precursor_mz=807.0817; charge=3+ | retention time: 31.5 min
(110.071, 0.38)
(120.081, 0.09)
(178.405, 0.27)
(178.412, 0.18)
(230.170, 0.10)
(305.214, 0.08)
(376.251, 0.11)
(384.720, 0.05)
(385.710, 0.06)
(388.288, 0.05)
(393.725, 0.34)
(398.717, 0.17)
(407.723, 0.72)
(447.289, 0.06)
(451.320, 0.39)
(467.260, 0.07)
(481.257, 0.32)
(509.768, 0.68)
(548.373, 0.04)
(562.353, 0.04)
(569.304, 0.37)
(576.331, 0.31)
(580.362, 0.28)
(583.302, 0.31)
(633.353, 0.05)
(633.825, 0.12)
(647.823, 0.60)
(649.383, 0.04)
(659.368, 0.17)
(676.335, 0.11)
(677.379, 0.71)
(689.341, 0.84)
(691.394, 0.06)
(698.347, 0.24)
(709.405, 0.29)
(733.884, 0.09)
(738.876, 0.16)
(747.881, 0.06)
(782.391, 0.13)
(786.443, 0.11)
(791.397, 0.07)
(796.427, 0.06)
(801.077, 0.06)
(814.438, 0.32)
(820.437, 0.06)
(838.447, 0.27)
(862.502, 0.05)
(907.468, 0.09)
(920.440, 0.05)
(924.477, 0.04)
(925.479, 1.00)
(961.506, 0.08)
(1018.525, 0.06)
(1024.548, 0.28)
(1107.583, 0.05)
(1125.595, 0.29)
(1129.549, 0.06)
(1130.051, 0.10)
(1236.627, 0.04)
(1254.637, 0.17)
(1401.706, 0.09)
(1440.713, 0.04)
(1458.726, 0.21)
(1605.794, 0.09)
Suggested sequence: [+304.2071]-AAETHFGFETVSEEEK[+304.2071]
Conf.: 0.99
Modified residues: a TMTpro tag on the N-terminus and a TMTpro tag on K16 | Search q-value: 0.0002 | Protein: 2-methoxy-6-polyprenyl-1,4-benzoquinol methylase, mitochondrial (COQ5, Q5HYK3) | Taxon: Homo sapiens | Neutral mass: 2418.223 Da
Assigned peaks:
| m/z | ion |
|---|---|
| 451.320 | y_1+ |
| 580.362 | y_2+ |
| 709.405 | y_3+ |
| 838.447 | y_4+ |
| 925.479 | y_5+ |
| 1024.548 | y_6+ |
| 1125.595 | y_7+ |
| 1254.637 | y_8+ |
| 1401.706 | y_9+ |
| 1458.726 | y_10+ |
| 1605.794 | y_11+ |
| 376.251 | b_1+ |
| 447.289 | b_2+ |
| 576.331 | b_3+ |
| 677.379 | b_4+ |
| 814.438 | b_5+ |
| 407.723 | b_5++ |
| 961.506 | b_6+ |
| 481.257 | b_6++ |
| 1018.525 | b_7+ |
| 509.768 | b_7++ |
| 583.302 | b_8++ |
| 647.823 | b_9++ |
| 698.347 | b_10++ |
| 747.881 | b_11++ |
| 791.397 | b_12++ |
| 920.440 | b_14++ |
| 562.353 | y_2-H2O+ |
| 691.394 | y_3-H2O+ |
| 820.437 | y_4-H2O+ |
| 907.468 | y_5-H2O+ |
| 1107.583 | y_7-H2O+ |
| 1236.627 | y_8-H2O+ |
| 1440.713 | y_10-H2O+ |
| 659.368 | b_4-H2O+ |
| 796.427 | b_5-H2O+ |
| 398.717 | b_5-H2O++ |
| 689.341 | b_10-H2O++ |
| 738.876 | b_11-H2O++ |
| 782.391 | b_12-H2O++ |
| 649.383 | a_4+ |
| 786.443 | a_5+ |
| 801.077 | precursor-H2O+++ |
| 110.071 | imm. H |
| 120.081 | imm. F |
| 305.214 | whole tag |

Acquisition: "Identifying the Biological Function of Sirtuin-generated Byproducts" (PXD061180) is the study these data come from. The origin of the sample is Homo sapiens. Experimental condition: strain: HCT116; material: cell lysate; extract: soluble fraction after 48-58 °C heat gradient; multiplexed treatments: water control, O-acetyl-ADP-ribose, ADP-ribose, nicotinamide, NAD, AMP (1 mM each). Protein digestion was performed with trypsin. Acquired on Orbitrap Fusion Lumos with HCD.